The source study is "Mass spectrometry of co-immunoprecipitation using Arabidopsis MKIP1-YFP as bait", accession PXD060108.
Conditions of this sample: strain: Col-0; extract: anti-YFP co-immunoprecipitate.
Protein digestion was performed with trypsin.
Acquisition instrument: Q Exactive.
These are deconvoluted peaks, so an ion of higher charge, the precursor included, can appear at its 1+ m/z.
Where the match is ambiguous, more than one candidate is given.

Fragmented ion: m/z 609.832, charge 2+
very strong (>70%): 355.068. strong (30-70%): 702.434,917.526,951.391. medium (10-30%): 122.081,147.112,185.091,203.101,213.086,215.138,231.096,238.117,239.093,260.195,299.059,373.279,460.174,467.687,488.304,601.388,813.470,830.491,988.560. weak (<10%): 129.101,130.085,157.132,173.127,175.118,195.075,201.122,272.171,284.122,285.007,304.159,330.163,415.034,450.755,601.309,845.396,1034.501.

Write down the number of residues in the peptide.
11 residues long.

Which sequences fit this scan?
- ETASQTIDLIK [firm, 99%]

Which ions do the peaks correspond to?
129.101,y1-H2O
130.085,y1-NH3
147.112,y1
203.101,a2
213.086,b2-H2O
215.138,TI internal
231.096,b2
260.195,y2
284.122,b3-H2O
330.163,TID internal
373.279,y3
450.755,y8-NH3++
488.304,y4
601.309,parent-NH3++
601.388,y5
702.434,y6
813.470,y7-NH3
830.491,y7
917.526,y8
988.560,y9

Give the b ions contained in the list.
b2.

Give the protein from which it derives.
Exocyst complex component SEC10a (SEC10a, X5JA13), residues 175 to 185 (other genes whose proteins hold it: 6).

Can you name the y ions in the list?
y1, y2, y3, y4, y5, y6, y7, y8 and y9.

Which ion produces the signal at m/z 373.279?
At m/z 373.279: y3, corresponding to the last 3 residues (LIK), charge 1+.